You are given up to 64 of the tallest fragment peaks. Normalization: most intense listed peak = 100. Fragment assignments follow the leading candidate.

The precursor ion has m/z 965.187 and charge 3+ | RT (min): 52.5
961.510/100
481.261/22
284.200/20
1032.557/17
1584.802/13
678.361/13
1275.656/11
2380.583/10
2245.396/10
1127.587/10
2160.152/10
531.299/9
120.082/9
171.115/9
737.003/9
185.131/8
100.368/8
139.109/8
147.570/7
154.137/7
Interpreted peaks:
- y(4), 531.30
- y(5) +F, 678.36
- y(8) +PSV, 961.51
- y(8) 2+, 481.26
- y(9) +A, 1032.56
- y(11) +DQ, 1275.66
- b(2) +GL, 171.12
- b(3) +L, 284.20
- internal LA, 185.13
- immonium F, 120.08
ID: GLLLADPIVSYEFSLDQAPSVFDQIR (confidence 90%)
Calculated mass: 2892.4909 Da; Bond coverage: 7 of 25; Protein's organism: Acididesulfobacillus acetoxydans; Order taken from the database: G1-L2, L4-L15, D16-Q17, P19-V21, D23-R26

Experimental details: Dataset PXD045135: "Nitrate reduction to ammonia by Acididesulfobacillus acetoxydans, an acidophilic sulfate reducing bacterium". The sample was obtained from Acididesulfobacillus acetoxydans. Sample conditions: strain: DSM 29876; material: cells; medium: anoxic basal medium with glycerol and yeast extract; time: mid-exponential phase; treatment: nitrate as electron acceptor (20 mM nitrate). The proteins were cleaved with trypsin. Tandem mass spectra were obtained on Orbitrap Exploris 480 by means of HCD fragmentation.